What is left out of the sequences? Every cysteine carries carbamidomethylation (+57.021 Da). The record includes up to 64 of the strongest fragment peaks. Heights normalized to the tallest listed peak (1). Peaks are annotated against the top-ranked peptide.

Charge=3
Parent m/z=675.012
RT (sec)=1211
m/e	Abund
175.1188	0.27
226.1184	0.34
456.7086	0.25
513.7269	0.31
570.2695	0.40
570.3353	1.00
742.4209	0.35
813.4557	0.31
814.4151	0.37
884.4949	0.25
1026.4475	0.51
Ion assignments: 175.1188 = y1 | 226.1184 = int PQ | 570.3353 = y5 | 742.4209 = y7 | 813.4557 = y8 | 884.4949 = y9 | 1026.4475 = b10
Possible peptides:
1. VPQAADSNQDLAATAPGQLR [90%]
Calculated mass: 2022.0130 Da; Share of listed intensity explained: 70%

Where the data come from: Conditions of this sample: material: biological traces on historical clothing; extract: SDS-PAGE single band, trypsin digest. The proteins were cleaved with trypsin. The peptides were measured on Orbitrap Astral.